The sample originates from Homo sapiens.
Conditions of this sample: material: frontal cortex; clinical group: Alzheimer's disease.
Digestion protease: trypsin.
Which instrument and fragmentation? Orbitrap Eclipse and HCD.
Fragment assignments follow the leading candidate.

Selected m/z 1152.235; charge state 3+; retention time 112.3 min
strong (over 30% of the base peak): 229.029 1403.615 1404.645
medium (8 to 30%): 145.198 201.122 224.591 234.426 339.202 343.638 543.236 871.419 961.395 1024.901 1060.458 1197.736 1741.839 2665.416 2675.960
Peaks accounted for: 1403.615: y13+, 1741.839: y16+, 339.202: internal-PLQ, 543.236: b5+, 1060.458: b10+, 961.395: b9+, 871.419: y16++, 201.122: a2+
Candidate: DLDQASMEAVVSLLAGLPLQPEEGDGVELMEAK [60%]; or none of these [40%]
Measured neutral mass: 3453.683 Da